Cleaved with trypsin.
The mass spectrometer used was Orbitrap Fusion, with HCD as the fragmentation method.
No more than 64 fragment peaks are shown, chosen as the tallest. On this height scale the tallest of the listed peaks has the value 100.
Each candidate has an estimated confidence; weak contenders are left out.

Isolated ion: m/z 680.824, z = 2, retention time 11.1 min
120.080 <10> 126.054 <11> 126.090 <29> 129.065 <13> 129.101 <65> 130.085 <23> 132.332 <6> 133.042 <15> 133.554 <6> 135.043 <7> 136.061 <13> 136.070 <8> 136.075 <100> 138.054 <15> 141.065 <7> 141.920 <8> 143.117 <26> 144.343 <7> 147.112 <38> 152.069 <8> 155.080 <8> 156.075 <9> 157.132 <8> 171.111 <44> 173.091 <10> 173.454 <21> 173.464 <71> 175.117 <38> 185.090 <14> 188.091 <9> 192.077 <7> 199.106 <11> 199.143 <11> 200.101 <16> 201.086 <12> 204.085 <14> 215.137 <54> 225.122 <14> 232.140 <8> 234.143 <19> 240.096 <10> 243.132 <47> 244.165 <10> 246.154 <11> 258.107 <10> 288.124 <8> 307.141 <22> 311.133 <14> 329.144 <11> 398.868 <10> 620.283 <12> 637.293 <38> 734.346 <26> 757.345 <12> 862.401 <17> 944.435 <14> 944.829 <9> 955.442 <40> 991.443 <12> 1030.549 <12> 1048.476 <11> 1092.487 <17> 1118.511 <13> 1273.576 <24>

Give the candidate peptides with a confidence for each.
ELYPTHEEQSK, probability 99%

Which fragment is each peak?
y1-H2O (129.101), y1-NH3 (130.085), Y immonium (136.075), y1 (147.112), a2 (215.137), b2-H2O (225.122), y2 (234.143), b2 (243.132), y5 (620.283), y6 (757.345), y8 (955.442), y9 (1118.511)

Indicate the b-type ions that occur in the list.
b2.

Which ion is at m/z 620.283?
m/z 620.283 = y5; the last 5 residues (EEQSK), charge 1+.